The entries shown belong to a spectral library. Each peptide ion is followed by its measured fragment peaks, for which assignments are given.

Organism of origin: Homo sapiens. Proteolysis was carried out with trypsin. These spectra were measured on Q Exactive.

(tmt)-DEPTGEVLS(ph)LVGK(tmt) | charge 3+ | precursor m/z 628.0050
110.071 Th, 163
120.080 Th, 647
136.075 Th, 533
136.080 Th, 103
139.086 Th, 137
155.117 Th, 112
167.081 Th, 210
183.148 Th, 154
227.102 Th, 183 EP internal
230.169 Th, 881 whole tag
248.181 Th, 243
282.181 Th, 135
301.207 Th, 123
345.197 Th, 168 b1
358.124 Th, 112
376.274 Th, 577 y1
381.229 Th, 104
433.296 Th, 999 y2
446.245 Th, 132 a2
460.222 Th, 143
473.327 Th, 817
474.240 Th, 362 b2
483.314 Th, 130
532.364 Th, 573 y3
546.380 Th, 120
547.257 Th, 219
561.307 Th, 161
672.340 Th, 238 b4
742.461 Th, 131
749.228 Th, 151
757.390 Th, 160
816.142 Th, 127
827.549 Th, 139 y6-H3PO4
830.402 Th, 203 a6
858.402 Th, 926 b6
929.482 Th, 115 a7
957.462 Th, 234 b7
1139.575 Th, 156 b9-H3PO4
1643.974 Th, 119
1731.952 Th, 123
Probability correct: 99%

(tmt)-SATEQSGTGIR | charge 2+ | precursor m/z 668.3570
112.087 Th, 114 imm. R-NH3
116.071 Th, 119
143.118 Th, 247
158.092 Th, 316 y1-NH3
175.119 Th, 891 y1
176.160 Th, 154
188.159 Th, 304
230.170 Th, 999 whole tag
271.176 Th, 128 y2-NH3
288.203 Th, 99 y2
289.207 Th, 249 a1
317.202 Th, 374 b1
328.197 Th, 127 y3-NH3
345.223 Th, 97 y3
360.244 Th, 177 a2
386.296 Th, 176
388.239 Th, 282 b2
461.292 Th, 98 a3
471.276 Th, 111 b3-H2O
489.287 Th, 332 b3
503.293 Th, 125 y5
590.331 Th, 265 y6
600.314 Th, 101 b4-H2O
618.329 Th, 575 b4
635.356 Th, 124
701.357 Th, 106 y7-NH3
718.385 Th, 422 y7
746.387 Th, 356 b5
833.419 Th, 184 b6
847.426 Th, 121 y8
890.440 Th, 163 b7
948.472 Th, 178 y9
991.487 Th, 128 b8
1019.510 Th, 200 y10
1048.509 Th, 175 b9
1106.542 Th, 242
1134.557 Th, 179
1160.559 Th, 301
1177.578 Th, 639
1178.579 Th, 990
Probability correct: 99%

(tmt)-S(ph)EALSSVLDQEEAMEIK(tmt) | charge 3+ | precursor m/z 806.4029
120.080 Th, 246
167.081 Th, 219
176.159 Th, 145
188.159 Th, 101
213.086 Th, 94
227.102 Th, 132
230.169 Th, 777 whole tag
231.112 Th, 98
248.180 Th, 195
279.133 Th, 707
280.164 Th, 92
284.123 Th, 98
296.123 Th, 159
343.254 Th, 148
376.274 Th, 999 y1
393.232 Th, 120
472.218 Th, 130
489.358 Th, 502 y2
529.317 Th, 409
555.405 Th, 119
597.247 Th, 222 b3
618.400 Th, 441 y3
621.343 Th, 489
710.329 Th, 228 b4
733.407 Th, 117
734.419 Th, 159
735.431 Th, 109
747.443 Th, 103
749.442 Th, 218 y4
779.352 Th, 181 b5-H2O
786.421 Th, 110 b6-H3PO4
844.498 Th, 120
848.374 Th, 152
863.468 Th, 272
864.470 Th, 311
866.383 Th, 161 b6-H2O
885.485 Th, 112 b7-H3PO4
961.503 Th, 97
965.452 Th, 188 b7-H2O
1076.553 Th, 114
Probability correct: 98%